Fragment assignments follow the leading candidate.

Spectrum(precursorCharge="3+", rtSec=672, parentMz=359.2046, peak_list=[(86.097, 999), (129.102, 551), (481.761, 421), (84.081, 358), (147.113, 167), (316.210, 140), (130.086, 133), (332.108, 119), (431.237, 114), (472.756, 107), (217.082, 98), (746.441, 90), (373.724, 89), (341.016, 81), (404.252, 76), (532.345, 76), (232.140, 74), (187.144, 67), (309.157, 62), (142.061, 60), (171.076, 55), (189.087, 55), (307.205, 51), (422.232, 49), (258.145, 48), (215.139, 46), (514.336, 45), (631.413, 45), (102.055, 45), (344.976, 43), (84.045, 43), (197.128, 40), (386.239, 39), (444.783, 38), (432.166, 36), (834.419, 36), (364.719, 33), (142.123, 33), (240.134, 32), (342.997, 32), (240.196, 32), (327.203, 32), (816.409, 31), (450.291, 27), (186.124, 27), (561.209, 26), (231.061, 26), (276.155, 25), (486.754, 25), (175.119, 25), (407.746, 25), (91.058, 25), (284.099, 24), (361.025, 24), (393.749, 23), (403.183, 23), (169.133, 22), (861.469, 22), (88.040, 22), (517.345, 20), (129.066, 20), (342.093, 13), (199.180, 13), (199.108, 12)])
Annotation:
147.11  y_1
276.16  y_2
404.25  y_3
532.35  y_4
631.41  y_5
316.21  y_5(2+)
746.44  y_6
373.72  y_6(2+)
861.47  y_7
431.24  y_7(2+)
481.76  y_8(2+)
215.14  b_2
129.10  y_1-H2O
130.09  y_1-NH3
258.15  y_2-H2O
386.24  y_3-H2O
514.34  y_4-H2O
307.21  y_5-H2O(2+)
364.72  y_6-H2O(2+)
422.23  y_7-H2O(2+)
472.76  y_8-H2O(2+)
197.13  b_2-H2O
187.14  a_2
189.09  internal TD-CO
217.08  internal TD
231.06  internal DD
332.11  internal TDD
84.05  E-H2O immonium
84.08  K-NH3 immonium
86.10  L/I immonium
88.04  D immonium
102.06  E immonium
Matches:
#1 LTDDVKKEK - firm
PTMs: none
Monoisotopic mass: 1074.5921 Da
Mass error: -0.1 ppm
Source protein: Splicing factor 3B subunit 2 (SF3B2, Q13435)
Order taken from the database: none

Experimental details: The sample material stems from Homo sapiens. Sample details: strain: HEK293T; material: cells; treatment: MAGED2 wild type bait; genotype: MAGED2 wild type. Digestion was done with trypsin. Fragmentation was carried out by HCD.